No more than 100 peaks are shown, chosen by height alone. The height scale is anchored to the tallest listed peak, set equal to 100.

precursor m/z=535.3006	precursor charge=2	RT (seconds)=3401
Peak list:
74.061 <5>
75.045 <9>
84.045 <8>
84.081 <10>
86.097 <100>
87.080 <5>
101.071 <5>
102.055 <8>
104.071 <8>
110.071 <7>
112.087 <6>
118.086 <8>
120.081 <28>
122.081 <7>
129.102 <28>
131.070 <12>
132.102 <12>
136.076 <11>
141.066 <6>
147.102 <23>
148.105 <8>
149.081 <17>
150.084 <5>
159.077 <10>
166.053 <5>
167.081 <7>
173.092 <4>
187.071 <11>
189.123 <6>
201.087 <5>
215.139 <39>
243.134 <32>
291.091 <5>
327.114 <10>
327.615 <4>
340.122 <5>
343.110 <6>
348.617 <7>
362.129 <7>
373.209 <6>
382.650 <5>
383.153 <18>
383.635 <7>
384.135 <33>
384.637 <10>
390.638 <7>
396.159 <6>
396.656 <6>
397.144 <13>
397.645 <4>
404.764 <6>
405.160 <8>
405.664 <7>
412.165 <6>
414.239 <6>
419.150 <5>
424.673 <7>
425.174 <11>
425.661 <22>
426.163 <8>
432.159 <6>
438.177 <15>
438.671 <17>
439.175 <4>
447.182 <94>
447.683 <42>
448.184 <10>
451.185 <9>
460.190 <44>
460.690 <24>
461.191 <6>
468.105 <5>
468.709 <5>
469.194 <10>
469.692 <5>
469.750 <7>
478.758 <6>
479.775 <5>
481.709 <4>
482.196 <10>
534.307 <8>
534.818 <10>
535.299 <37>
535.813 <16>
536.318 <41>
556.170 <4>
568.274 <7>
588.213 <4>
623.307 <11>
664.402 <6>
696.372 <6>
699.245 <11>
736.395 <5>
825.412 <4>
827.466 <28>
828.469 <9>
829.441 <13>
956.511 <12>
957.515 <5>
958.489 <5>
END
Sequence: IEYFKEKL (probable)
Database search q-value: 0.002 | Protein match: Mini-chromosome maintenance complex-binding protein (MCMBP, Q9BTE3) | Residues: 33-40 | Stretches of unproven order: F4-K7
Peak annotations: 84.045 imm(E-H2O), 84.081 imm(K-NH3), 86.097 imm(L/I), 102.055 imm(E), 120.081 imm(F), 132.102 y1, 136.076 imm(Y), 215.139 a2, 243.134 b2, 414.239 y6^2, 469.750 b7^2, 478.758 y7^2, 535.299 prec^2, 568.274 int EYFK, 664.402 y5, 827.466 y6, 828.469 y6 isotope, 956.511 y7, 957.515 y7 isotope

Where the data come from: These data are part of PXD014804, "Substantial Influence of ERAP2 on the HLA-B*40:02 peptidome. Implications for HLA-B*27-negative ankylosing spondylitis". The sample analysed here came from Homo sapiens. Conditions of this sample: strain: HMy2.C1R transfected with HLA-B*40:02; material: B lymphoblastoid cells; extract: HLA class I-bound peptides (W6/32 immunoaffinity, acid elution). No enzymatic digestion preceded the measurement of these peptides. How were the spectra acquired? On Q Exactive, using HCD.